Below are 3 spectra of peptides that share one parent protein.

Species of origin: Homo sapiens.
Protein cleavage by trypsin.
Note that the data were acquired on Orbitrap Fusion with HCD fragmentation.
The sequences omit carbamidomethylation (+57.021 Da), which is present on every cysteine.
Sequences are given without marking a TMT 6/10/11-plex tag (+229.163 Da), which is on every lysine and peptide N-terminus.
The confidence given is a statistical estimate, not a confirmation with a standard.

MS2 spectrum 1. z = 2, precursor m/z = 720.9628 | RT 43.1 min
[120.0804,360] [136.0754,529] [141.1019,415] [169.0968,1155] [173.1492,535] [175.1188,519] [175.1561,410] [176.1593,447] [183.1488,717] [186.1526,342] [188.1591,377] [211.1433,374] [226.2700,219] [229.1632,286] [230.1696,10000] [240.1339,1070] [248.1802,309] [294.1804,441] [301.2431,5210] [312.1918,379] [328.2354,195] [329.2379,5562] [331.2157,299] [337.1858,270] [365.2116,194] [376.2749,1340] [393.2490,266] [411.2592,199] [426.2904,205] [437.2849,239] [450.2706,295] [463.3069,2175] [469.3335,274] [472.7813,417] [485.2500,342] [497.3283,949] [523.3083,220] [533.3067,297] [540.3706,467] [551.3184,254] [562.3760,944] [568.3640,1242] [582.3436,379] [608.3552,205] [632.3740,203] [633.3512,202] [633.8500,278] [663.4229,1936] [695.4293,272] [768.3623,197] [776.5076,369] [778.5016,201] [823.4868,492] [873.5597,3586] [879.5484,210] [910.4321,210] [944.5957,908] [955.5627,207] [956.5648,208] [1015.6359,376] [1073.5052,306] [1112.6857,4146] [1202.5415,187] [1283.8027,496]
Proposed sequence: VPAAPITVSK 99%
Annotated peaks:
141.1019 int. PA-CO
169.0968 int. PA
183.1488 int. PI-CO
211.1433 int. PI
230.1696 tag ion
240.1339 int. PAA
294.1804 int. PIT-H2O
301.2431 a1
312.1918 int. PIT
329.2379 b1
337.1858 int. PAAP
376.2749 y1
411.2592 int. PITV
426.2904 b2
437.2849 y6++
450.2706 int. PAAPI
463.3069 y2
469.3335 a3
497.3283 b3
540.3706 a4
551.3184 int. PAAPIT
562.3760 y3
568.3640 b4
663.4229 y4
776.5076 y5
778.5016 b6
873.5597 y6
879.5484 b7
944.5957 y7
1015.6359 y8
1112.6857 y9

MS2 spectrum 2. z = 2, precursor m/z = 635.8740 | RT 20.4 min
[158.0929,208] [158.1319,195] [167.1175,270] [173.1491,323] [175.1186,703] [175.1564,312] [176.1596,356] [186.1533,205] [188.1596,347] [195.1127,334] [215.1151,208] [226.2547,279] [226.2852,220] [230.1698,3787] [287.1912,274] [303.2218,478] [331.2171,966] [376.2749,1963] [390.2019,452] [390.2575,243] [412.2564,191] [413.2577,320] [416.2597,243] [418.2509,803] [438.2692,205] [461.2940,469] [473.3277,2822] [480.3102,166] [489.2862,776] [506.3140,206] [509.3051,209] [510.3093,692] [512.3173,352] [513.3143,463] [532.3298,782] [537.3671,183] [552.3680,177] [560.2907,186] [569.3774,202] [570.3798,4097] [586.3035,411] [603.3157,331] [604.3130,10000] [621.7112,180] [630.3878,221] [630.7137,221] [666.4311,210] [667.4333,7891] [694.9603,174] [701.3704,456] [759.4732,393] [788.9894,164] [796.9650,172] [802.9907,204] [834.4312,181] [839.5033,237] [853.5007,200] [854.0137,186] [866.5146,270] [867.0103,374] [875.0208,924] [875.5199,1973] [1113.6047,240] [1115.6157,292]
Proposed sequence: TSADPPPK 99%
Annotated peaks:
167.1175 int. PP-CO
195.1127 int. PP
230.1698 tag ion
303.2218 a1
331.2171 b1
376.2749 y1
390.2575 a2
418.2509 b2
461.2940 a3
473.3277 y2
489.2862 b3
552.3680 y3-H2O
570.3798 y3
586.3035 b4-H2O
604.3130 b4
667.4333 y4
701.3704 b5
853.5007 y6

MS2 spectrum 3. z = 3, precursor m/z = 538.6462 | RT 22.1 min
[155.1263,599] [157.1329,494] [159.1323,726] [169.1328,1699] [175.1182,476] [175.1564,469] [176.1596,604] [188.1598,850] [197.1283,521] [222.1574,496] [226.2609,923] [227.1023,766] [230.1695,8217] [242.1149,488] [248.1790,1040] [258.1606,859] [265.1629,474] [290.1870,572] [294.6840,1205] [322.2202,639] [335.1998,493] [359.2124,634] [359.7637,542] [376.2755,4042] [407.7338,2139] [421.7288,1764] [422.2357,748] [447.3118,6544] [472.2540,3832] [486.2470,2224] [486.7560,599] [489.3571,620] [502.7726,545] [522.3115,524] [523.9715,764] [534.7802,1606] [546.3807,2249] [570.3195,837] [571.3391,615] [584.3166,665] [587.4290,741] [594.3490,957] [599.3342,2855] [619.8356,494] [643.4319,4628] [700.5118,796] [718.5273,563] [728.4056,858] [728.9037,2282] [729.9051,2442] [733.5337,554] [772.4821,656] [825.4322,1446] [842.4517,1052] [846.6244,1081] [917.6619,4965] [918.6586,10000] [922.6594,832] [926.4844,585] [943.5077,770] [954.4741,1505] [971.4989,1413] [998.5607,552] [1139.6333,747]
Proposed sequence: ERTPEEPVAK 99%
Annotated peaks:
230.1695 tag ion
258.1606 b2++
322.2202 y4++
359.2124 b1
376.2755 y1
421.7288 b5++
447.3118 y2
486.2470 b6++
534.7802 b7++
546.3807 y3
584.3166 b8++
599.3342 b3-NH3
619.8356 b9++
643.4319 y4
772.4821 y5
825.4322 b5-NH3
842.4517 b5
943.5077 a6
954.4741 b6-NH3
971.4989 b6
998.5607 y7

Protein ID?
Zinc finger protein 512B (ZNF512B, Q96KM6).

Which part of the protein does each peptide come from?
VPAAPITVSK (473-482), TSADPPPK (814-821), ERTPEEPVAK (850-859).

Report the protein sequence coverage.
Out of 892 residues, 28; that is 3%.